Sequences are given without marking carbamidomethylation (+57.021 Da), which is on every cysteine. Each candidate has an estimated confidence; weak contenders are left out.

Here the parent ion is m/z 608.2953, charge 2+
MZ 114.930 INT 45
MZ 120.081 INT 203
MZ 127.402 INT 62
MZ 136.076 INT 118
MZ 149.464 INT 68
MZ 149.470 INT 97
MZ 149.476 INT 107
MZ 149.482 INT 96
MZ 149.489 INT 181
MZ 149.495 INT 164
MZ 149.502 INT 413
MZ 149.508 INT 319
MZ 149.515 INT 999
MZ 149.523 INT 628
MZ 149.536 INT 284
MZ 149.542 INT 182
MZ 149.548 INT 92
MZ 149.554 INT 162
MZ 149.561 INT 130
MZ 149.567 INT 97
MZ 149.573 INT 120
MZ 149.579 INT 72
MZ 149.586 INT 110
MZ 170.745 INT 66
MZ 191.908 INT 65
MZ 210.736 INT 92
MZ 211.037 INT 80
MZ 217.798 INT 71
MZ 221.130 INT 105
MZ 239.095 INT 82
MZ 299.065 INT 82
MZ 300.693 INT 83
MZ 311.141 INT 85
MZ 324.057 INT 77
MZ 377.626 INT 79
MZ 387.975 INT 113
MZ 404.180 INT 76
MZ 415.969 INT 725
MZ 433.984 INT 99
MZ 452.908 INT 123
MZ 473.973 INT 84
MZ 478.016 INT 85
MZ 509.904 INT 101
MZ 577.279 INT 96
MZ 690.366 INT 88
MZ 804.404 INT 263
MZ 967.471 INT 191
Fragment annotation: 577.28: y4; 690.37: y5 +L; 804.40: y6 +N; 967.47: y7 +Y; 221.13: a2; 120.08: imm F; 136.08: imm Y
Likeliest peptide: FTYNLELCR, probability 90%
PTMs: only the fixed ones; Molecular formula: C54H82N14O16S; Theoretical neutral mass: 1214.5754 Da; Cleavages seen: 4 of 8; Protein: glutamate synthase (NADH) (PBANKA_1009500, A0A509AMP0); Residues: 2115-2123; Protein's organism: Plasmodium berghei; Observed mass: 1214.576 Da; Residues whose order the peaks leave open: F1-T2, E6-R9

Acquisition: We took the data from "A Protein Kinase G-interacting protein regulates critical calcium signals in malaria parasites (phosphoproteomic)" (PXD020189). The sample comes from Plasmodium berghei ANKA. Recorded for this sample: strain: ANKA. Digestion enzyme: trypsin. Recorded on Orbitrap Fusion Lumos.